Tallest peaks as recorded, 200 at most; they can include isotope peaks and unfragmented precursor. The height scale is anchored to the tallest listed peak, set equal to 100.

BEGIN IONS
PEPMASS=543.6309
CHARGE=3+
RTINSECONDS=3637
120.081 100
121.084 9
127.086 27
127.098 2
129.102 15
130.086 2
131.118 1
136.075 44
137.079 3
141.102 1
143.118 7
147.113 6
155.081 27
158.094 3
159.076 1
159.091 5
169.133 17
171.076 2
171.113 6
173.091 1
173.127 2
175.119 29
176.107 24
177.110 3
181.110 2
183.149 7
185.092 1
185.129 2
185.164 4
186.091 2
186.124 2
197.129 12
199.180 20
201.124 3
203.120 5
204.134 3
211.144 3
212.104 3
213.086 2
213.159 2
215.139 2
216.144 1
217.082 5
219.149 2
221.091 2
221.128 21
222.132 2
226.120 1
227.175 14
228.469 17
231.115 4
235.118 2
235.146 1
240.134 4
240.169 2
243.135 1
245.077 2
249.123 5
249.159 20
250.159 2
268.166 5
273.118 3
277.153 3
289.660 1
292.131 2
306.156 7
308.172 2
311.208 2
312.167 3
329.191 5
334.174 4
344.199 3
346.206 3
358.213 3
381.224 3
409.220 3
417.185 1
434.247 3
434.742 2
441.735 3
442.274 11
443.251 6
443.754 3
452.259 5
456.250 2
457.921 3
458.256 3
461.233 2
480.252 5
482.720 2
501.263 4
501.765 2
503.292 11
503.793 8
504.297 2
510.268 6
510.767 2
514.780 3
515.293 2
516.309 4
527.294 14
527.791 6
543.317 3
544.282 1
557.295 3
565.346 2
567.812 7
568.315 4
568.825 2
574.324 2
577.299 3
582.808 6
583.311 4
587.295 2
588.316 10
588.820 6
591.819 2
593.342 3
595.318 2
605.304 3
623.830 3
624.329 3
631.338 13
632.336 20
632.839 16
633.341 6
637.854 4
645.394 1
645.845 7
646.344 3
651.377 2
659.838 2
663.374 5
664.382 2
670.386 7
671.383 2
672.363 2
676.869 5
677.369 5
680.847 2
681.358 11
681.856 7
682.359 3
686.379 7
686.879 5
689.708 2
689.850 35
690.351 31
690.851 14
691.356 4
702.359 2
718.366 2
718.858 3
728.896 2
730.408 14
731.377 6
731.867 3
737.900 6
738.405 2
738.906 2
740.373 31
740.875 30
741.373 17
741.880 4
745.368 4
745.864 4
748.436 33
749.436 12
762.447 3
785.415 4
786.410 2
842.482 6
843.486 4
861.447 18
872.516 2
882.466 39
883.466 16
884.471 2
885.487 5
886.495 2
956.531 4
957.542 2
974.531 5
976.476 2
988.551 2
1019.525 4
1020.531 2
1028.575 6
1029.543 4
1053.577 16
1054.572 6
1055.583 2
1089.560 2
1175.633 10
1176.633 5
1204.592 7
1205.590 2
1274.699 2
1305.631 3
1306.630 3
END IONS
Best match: GPLATGLHPDLDLPGR
Confidence in the match: 0.99
Next best: none in contention
Elemental formula: C72H117N21O22
Backbone bonds with an ion: 12 of 15
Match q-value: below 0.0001
Source protein: Zinc finger protein GLIS1 (GLIS1, Q8NBF1)
Location: 14-29
Species: Homo sapiens
Stretches of unproven order: G1-P2, G6-L7, P14-G15
Fragment ions: a2 (127.09), b2 (155.08), y1-NH3 (158.09), y1 (175.12), a3 (240.17), b3 (268.17), GLH internal (308.17), y3-NH3 (312.17), y3 (329.19), TGLH internal (409.22), y8(2+) (441.74), y4 (442.27), b10(2+) (480.25), y9-H2O(2+) (501.26), y9-H2O(2+)+i (501.77), y9(2+) (510.27), y9(2+)+i (510.77), y5 (557.30), y11(2+) (595.32), y12(2+) (645.85), y12(2+)+i (646.34), y6 (670.39), y13-H2O(2+) (672.36), y13(2+) (681.36), y13(2+)+i (681.86), y13(2+)+2i (682.36), y14-H2O(2+) (728.90), y14(2+) (737.90), y14(2+)+i (738.41), y14(2+)+2i (738.91), y7 (785.42), y8 (882.47), y8+i (883.47), y8+2i (884.47), y9 (1019.53), y9+i (1020.53)

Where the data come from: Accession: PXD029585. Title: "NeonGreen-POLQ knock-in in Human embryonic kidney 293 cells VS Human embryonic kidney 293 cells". The sample derives from Homo sapiens. Experimental condition: strain: HEK-293T; material: nuclear extract; extract: mNeonGreen-Trap immunoprecipitation. Protease for the digest: trypsin. Spectra from Orbitrap Exploris 480, fragmentation method HCD.